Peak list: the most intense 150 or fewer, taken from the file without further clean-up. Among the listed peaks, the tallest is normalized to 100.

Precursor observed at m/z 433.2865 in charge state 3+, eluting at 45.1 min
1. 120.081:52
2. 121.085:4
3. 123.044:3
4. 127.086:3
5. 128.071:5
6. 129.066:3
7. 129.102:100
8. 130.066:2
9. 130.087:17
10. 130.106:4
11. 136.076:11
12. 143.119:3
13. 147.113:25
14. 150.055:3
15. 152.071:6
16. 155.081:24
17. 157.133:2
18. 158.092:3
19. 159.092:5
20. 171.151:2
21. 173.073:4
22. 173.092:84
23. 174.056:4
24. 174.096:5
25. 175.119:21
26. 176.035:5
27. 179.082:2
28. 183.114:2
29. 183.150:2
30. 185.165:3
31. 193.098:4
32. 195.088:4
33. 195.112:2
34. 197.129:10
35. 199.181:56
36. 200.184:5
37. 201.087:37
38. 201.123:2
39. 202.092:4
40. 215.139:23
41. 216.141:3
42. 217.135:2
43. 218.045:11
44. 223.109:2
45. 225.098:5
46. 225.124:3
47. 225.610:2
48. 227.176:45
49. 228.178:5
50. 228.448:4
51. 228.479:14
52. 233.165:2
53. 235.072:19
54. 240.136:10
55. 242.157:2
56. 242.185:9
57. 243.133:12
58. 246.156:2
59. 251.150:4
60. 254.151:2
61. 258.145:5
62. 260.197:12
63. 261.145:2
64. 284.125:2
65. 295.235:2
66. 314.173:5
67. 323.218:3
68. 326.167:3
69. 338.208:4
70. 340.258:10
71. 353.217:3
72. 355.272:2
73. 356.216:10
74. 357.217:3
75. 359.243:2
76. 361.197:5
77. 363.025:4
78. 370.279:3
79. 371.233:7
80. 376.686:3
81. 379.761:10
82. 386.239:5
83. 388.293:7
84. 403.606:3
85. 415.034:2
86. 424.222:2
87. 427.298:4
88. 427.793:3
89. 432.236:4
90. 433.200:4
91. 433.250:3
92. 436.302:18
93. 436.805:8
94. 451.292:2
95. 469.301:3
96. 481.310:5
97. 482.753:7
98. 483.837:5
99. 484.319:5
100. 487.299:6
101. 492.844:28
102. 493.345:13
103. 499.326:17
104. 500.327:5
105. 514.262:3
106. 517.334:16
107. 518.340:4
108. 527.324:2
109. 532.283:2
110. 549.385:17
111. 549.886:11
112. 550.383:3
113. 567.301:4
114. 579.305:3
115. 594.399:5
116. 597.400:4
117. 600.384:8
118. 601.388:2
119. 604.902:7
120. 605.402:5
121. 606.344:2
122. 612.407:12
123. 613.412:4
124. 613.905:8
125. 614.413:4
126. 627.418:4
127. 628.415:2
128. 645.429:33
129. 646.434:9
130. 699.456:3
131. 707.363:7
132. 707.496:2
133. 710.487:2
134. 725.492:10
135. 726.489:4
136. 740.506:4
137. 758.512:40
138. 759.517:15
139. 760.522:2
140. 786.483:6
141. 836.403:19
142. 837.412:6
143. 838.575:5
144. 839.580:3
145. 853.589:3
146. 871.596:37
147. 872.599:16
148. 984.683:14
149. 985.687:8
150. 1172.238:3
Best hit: AEILLLKEKLK
P(correct): 0.99
Modified residues: none
Bond coverage: 10 of 10
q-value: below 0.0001
Fragment annotation: 129.102 [y1-H2O], 173.092 [a2], 758.512 [y6], 201.087 [b2], 871.596 [y7], 645.429 [y5], 492.844 [y8++], 147.113 [y1], 436.302 [y7++], 549.385 [y9++], 130.087 [y1-NH3], 499.326 [y4-H2O], 872.599 [y7 M+1], 517.334 [y4], 759.517 [y6 M+1], 984.683 [y8], 493.345 [y8++ M+1], 260.197 [y2], 549.886 [y9++ M+1], 340.258 [internal ILL], 379.761 [y6++], 356.216 [internal EIL], 646.434 [y5 M+1], 242.185 [y2-H2O], 613.905 [y10++], 436.805 [y7++ M+1], 985.687 [y8 M+1], 604.902 [y10-H2O++], 388.293 [y3], 386.239 [internal KEK], 174.096 [a2 M+1], 483.837 [y8-H2O++], 500.327 [y4-H2O M+1], 314.173 [b3], 605.402 [y10-H2O++ M+1], 518.340 [y4 M+1], 627.418 [y5-H2O], 740.506 [y6-H2O], 202.092 [b2 M+1], 130.106 [y1-H2O M+1], 427.298 [y7-H2O++], 338.208 [internal EIL-H2O], 323.218 [y5++], 357.217 [internal EIL M+1], 550.383 [y9++ M+2], 370.279 [y3-H2O], 469.301 [internal EILL], 853.589 [y7-H2O], 427.793 [y7-NH3++], 355.272 [internal LLK], 760.522 [y6 M+2]

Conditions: The sample comes from Homo sapiens. Experimental condition: strain: HEK-293T; material: nuclear extract; extract: mNeonGreen-Trap immunoprecipitation. Enzymatic digestion was performed using trypsin. Peptides were fragmented with HCD and the spectra were recorded on Orbitrap Exploris 480.